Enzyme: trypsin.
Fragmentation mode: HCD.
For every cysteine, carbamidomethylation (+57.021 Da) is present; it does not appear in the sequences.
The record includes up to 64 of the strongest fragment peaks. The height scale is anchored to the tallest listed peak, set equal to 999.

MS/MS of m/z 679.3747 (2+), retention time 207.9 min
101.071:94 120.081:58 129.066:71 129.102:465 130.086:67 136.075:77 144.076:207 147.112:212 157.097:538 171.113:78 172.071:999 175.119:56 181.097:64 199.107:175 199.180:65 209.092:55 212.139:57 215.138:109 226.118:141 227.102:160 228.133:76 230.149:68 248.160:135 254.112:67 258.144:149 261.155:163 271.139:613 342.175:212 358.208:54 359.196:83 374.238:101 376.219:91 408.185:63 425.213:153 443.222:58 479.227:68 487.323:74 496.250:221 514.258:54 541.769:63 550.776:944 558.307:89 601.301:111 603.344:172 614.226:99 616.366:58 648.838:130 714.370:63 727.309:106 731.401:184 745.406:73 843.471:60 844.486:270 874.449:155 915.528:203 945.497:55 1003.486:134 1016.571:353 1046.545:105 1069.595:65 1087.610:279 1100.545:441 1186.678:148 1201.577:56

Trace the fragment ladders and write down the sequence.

A neutral mass of 1356.735 Da follows from the precursor at m/z 679.3747 with charge 2+.

Beginning at water plus a proton (19.018), read the y ions from the C-terminus:
y1 147.112: +128.094 = K
y2 248.160: +101.048 = T
y3 376.219: +128.059 = Q
y5 603.344: +227.125 = possibly A + R, or L/I + N, or Q + V (order not shown)
y6 731.401: +128.057 = Q
y7 844.486: +113.085 = L/I
y8 915.528: +71.042 = A
y9 1016.571: +101.043 = T
y10 1087.610: +71.039 = A
y11 1186.678: +99.068 = V
What remains between the final y ion and the whole peptide (MH+)? 171.06 = possibly G + N (order not shown)

b-ion ladder, read starting at the N-terminus, from a single proton (1.007):
b ion 172.071: +171.064 = possibly G + N (order not shown)
b ion 271.139: +99.068 = V
b ion 342.175: +71.036 = A
b ion 443.222: +101.047 = T
b ion 514.258: +71.036 = A

Combined: <gap 171.064>VATALQ<gap 227.125>QTK. These steps give only the mass of each gap. L stands for leucine or isoleucine, which have the same mass.

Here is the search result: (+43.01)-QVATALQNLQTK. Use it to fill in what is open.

Gap 171.064 -> (+43.01)-Q (171.064)
Gap 227.125 -> NL (227.127)
Peptide mass: 1356.736 Da (calculated).

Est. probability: 99%
Fragment annotation: {"101.071": "immonium Q", "129.102": "y1-H2O", "130.086": "y1-NH3", "144.076": "a1", "147.112": "y1", "171.113": "int VA", "172.071": "b1", "228.133": "int NL", "230.149": "y2-H2O", "248.160": "y2", "254.112": "b2-NH3", "271.139": "b2", "342.175": "b3", "358.208": "y3-H2O", "376.219": "y3", "425.213": "b4-H2O", "443.222": "b4", "496.250": "b5-H2O", "514.258": "b5", "603.344": "y5", "714.370": "y6-NH3", "731.401": "y6", "844.486": "y7", "915.528": "y8", "1016.571": "y9", "1069.595": "y10-H2O", "1087.610": "y10", "1186.678": "y11"}